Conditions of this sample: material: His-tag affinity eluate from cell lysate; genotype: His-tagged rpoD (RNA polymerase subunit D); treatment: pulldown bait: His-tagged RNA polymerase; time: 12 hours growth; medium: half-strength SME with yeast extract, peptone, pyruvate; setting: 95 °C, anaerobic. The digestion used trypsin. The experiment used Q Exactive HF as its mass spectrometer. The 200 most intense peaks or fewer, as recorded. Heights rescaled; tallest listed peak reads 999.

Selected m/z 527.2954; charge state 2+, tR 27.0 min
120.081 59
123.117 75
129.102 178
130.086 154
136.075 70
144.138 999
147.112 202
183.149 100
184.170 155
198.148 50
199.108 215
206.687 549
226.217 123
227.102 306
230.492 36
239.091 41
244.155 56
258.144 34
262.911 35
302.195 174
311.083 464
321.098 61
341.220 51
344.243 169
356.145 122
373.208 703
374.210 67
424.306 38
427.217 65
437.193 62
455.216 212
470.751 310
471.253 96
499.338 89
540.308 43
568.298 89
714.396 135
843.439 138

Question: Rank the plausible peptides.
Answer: LPEEVIPEK
Estimated confidence: 99%

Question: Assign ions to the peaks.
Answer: 373.208 -> y3; 470.751 -> y8^2+; 147.112 -> y1; 129.102 -> y1-18; 130.086 -> y1-17; 843.439 -> y7; 714.396 -> y6; 356.145 -> int(PEE); 183.149 -> a2; 471.253 -> y8^2+ iso1; 568.298 -> b5; 374.210 -> y3 iso1; 258.144 -> y2-18

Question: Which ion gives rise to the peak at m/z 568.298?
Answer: Peak at m/z 568.298, assigned b5: the first 5 residues (LPEEV), charge 1+.

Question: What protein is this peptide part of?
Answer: Hsp20/alpha crystallin family protein (PFDSM3638_09470, A0A5C0XRT8), residues 127 to 135.

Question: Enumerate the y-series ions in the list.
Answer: y1, y3, y6, y7 and y8.

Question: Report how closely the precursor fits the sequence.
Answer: Calculation gives m/z 527.2950, hence an error of +0.8 ppm.